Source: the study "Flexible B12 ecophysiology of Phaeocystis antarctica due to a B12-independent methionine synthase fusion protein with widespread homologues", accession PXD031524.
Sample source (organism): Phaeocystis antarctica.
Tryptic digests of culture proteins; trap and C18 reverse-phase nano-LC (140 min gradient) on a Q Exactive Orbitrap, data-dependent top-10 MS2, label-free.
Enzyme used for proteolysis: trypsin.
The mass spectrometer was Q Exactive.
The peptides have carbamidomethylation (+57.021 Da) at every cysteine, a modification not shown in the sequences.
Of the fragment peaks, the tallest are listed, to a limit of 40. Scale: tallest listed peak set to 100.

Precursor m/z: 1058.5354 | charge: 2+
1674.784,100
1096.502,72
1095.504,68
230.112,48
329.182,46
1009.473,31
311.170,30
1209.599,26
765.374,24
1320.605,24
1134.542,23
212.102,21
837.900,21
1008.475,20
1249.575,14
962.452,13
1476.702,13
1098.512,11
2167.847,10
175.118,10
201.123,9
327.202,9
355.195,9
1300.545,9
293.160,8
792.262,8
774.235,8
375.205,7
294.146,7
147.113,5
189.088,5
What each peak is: y17 = 1674.78, b2 = 230.11, b3 = 329.18, b3-H2O = 311.17, y13 = 1320.61, y11 = 1134.54, b2-H2O = 212.10, y17^2+ = 837.90, y12 = 1249.58, y9 = 962.45, y15 = 1476.70, int(TV) = 201.12, int(PTGV) = 355.20, y3 = 375.21, y1 = 147.11
Best hit: QTVLPTGVADTASLSGENPMK, near certain
Chemical formula: C89H150N24O33S
Precursor error: +2.1 ppm
Intensity explained: 54%
From protein: Casein kinase II subunit beta (PANT1444_LOCUS639, A0A7S0DWB1)
Residues: 149-169
Protein's organism: Phaeocystis antarctica